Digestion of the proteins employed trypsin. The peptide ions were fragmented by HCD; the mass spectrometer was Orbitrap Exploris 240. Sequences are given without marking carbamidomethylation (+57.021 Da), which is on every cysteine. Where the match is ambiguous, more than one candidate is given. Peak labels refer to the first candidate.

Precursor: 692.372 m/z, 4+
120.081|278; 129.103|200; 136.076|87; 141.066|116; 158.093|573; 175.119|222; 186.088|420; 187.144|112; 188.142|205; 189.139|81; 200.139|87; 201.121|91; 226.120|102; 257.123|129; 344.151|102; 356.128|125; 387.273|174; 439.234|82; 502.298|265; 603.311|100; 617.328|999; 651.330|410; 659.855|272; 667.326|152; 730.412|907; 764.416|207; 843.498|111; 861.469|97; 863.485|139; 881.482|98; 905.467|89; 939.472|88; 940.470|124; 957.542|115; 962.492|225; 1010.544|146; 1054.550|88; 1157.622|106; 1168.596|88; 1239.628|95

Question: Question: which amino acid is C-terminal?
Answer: Arginine, symbol R.

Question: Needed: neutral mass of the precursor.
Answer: Neutral mass: 2765.459 Da; formula: (m/z − 1.00728) × 4.

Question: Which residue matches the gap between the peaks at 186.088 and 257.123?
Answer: The separation is 71.035, consistent with alanine (A) at residue mass 71.037.

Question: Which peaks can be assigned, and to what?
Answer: y1 +R (175.119), y3 +LV (387.273), y4 +D (502.298), y5 +D (617.328), y6 +L (730.412), y7 +I (843.498), y8 +N (957.542), y10 +AE (1157.622), y13^2 +KLE (764.416), b2 +NA (186.088), b3 +A (257.123), b12 (1239.628), b17^2 (905.467), b18^2 +N (962.492), b5-H2O (439.234), a2 (158.093)

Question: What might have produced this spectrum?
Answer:
1) NAASLLDDKDPVKLEAENILDDLVR [0.99]